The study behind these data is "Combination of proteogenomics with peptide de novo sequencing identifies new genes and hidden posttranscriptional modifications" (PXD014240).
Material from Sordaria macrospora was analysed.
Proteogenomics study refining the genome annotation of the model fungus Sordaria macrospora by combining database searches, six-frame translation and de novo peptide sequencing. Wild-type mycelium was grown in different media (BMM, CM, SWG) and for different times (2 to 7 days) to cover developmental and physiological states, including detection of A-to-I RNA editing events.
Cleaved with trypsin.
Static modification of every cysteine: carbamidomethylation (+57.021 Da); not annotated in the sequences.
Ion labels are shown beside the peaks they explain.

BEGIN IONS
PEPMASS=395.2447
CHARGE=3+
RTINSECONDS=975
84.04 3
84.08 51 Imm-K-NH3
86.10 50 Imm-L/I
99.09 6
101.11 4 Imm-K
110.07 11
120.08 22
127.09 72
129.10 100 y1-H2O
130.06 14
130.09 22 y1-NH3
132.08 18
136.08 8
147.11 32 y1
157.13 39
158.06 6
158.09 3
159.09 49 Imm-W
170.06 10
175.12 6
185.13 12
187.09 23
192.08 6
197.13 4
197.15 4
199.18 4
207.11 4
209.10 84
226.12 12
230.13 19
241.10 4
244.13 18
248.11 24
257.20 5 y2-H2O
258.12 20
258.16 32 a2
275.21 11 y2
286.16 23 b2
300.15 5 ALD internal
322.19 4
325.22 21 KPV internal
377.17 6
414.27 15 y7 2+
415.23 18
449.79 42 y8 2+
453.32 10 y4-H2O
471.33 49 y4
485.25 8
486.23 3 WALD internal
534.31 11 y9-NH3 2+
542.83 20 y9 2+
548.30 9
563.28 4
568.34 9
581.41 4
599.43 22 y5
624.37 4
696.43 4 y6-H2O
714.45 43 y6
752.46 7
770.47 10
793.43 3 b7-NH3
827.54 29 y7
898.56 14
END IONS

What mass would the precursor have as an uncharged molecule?
With 1.00728 as the proton mass, (m/z − 1.00728) × 3 = 1182.712 Da.

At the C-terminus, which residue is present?
The residue is lysine (K).

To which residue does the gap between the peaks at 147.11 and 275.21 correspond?
A difference of 128.10 is observed; it matches lysine (K), residue mass 128.09.

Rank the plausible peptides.
VWALDKPVKK, probability 99%